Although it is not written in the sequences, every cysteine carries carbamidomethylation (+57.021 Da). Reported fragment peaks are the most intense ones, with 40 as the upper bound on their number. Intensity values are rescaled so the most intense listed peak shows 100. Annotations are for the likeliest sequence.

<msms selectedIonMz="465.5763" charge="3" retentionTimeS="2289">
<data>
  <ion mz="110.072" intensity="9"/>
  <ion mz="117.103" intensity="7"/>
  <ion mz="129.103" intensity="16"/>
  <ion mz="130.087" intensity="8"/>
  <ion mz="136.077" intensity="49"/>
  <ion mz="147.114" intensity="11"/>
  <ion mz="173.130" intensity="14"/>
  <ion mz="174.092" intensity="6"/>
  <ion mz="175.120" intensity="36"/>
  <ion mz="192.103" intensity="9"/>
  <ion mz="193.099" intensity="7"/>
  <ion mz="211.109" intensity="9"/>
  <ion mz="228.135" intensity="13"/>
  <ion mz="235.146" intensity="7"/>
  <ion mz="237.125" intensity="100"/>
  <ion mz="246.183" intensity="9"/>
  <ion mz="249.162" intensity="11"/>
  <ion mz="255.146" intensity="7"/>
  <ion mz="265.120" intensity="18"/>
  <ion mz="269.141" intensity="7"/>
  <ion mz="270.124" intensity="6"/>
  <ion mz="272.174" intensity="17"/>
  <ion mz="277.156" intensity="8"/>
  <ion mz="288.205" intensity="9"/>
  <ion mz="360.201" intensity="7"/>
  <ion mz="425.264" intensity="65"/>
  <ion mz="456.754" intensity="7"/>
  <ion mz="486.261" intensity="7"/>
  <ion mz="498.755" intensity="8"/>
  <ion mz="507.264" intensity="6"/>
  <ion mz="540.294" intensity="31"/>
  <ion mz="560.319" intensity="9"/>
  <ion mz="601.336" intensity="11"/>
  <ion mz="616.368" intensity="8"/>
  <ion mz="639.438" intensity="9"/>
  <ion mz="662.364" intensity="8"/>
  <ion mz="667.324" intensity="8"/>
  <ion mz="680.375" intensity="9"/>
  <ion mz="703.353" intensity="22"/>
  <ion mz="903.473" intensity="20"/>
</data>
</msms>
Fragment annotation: {"175.12": "y1", "288.21": "y2", "425.26": "y3", "540.29": "y4", "703.35": "y5", "903.47": "y7", "265.12": "b2", "507.26": "y8-H2O 2+", "237.13": "a2", "228.14": "int(VQ)", "249.16": "int(LY-CO)", "277.16": "int(LY)", "110.07": "Imm-H", "136.08": "Imm-Y"}
Likeliest peptide: TYVQSLYN(deam)HLR
How sure: very high, 99%
Formula: C63H95N17O19; Theoretical neutral mass: 1393.6990 Da; Precursor mass error: +5.8 ppm; Matched intensity: 63%; Backbone bonds with an ion: 7 of 10; Observed mass: 1393.707 Da; Residues whose order the peaks leave open: T1-Y2, V3-Q4, S5-L6

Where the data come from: Origin (species): Homo sapiens. The technique used to fragment the peptides was HCD.